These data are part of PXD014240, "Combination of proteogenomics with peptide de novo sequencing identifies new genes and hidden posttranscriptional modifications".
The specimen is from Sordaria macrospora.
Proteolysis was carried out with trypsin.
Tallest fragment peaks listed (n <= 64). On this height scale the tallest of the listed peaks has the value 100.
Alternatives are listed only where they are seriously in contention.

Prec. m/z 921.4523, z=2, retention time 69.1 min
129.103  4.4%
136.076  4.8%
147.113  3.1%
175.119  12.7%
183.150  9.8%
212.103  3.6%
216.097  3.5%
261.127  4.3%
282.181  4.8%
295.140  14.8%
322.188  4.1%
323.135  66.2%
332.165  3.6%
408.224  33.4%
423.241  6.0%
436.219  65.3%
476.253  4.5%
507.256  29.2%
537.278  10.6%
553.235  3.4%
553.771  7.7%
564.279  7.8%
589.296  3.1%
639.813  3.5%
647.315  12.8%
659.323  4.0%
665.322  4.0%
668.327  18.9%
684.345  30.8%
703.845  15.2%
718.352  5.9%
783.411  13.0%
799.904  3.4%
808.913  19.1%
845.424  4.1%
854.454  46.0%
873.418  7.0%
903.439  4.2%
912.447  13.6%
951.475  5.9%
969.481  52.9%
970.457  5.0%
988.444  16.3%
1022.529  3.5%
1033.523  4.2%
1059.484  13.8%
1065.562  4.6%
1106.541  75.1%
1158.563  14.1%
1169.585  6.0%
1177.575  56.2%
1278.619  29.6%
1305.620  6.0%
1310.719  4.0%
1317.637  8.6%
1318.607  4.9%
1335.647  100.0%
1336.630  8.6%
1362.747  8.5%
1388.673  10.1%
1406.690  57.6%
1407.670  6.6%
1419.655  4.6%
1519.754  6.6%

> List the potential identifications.
[Gln->pyro-Glu]-QNPLAGTAHDAVFNTFR 99%

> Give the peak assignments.
- y1, 175.12
- y2, 322.19
- y3, 423.24
- y4, 537.28
- y5, 684.35
- y6, 783.41
- y7, 854.45
- y8, 969.48
- y9, 1106.54
- y9 2+, 553.77
- y10, 1177.58
- y10 2+, 589.30
- y11, 1278.62
- y11 2+, 639.81
- y12, 1335.65
- y12 2+, 668.33
- y13, 1406.69
- y13 2+, 703.85
- y14, 1519.75
- y15 2+, 808.91
- b3, 323.14
- b4, 436.22
- b5, 507.26
- b6, 564.28
- b7, 665.32
- b9, 873.42
- b10, 988.44
- b11, 1059.48
- b12, 1158.56
- b13, 1305.62
- b14, 1419.66
- y8-H2O, 951.48
- y12-H2O, 1317.64
- y12-NH3, 1318.61
- y12-H2O 2+, 659.32
- y13-H2O, 1388.67
- y15-H2O 2+, 799.90
- b7-H2O, 647.32
- b8-H2O, 718.35
- a3, 295.14
- a4, 408.22
- a9, 845.42
- prec-H2O 2+, 912.45
- NP internal, 212.10
- NT internal, 216.10
- PLA internal, 282.18

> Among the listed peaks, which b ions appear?
b3, b4, b5, b6, b7, b9, b10, b11, b12, b13 and b14.

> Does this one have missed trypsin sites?
None were missed.

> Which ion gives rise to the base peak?
m/z 1335.647 is labelled y12, which refers to the last 12 residues (GTAHDAVFNTFR), charge 1+.